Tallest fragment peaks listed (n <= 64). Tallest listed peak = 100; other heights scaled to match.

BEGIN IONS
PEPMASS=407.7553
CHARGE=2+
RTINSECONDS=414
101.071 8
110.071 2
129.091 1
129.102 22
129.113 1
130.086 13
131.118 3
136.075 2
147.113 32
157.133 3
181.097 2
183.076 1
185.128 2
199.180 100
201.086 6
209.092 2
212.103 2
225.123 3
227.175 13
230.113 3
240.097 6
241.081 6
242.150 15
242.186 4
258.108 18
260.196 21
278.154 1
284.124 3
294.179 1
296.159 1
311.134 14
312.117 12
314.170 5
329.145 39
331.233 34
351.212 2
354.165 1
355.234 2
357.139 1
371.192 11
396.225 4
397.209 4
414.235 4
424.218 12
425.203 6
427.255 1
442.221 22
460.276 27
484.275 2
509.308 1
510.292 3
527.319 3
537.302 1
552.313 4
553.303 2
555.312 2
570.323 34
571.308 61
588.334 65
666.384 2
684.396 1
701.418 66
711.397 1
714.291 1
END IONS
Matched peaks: 101.07 (imm. Q), 129.10 (y1-H2O), 130.09 (y1-NH3), 147.11 (y1), 157.13 (int. AI-CO), 183.08 (int. EA-H2O), 185.13 (int. AI), 199.18 (a2), 201.09 (int. EA), 227.18 (b2), 230.11 (int. QE-CO), 240.10 (int. QE-H2O), 242.15 (int. LQ), 242.19 (y2-H2O), 258.11 (int. QE), 260.20 (y2), 296.16 (int. EAI-H2O), 311.13 (int. QEA-H2O), 314.17 (int. EAI), 329.15 (int. QEA), 331.23 (y3), 351.21 (y6(2+)), 355.23 (b3), 371.19 (int. LQE), 460.28 (y4), 484.28 (b4), 527.32 (a5), 537.30 (b5-H2O), 555.31 (b5), 570.32 (y5-H2O), 571.31 (y5-NH3), 588.33 (y5), 684.40 (y6-NH3), 701.42 (y6)
First choice: LLQEAIK (toss-up, 60%); or LLQEALK (long shot, 35%)
Observed mass: 813.496 Da

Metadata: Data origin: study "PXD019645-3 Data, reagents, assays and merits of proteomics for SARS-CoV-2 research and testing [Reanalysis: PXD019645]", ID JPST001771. Sample conditions: material: cells. The protease here was trypsin. The peptides were measured on Orbitrap Fusion Lumos.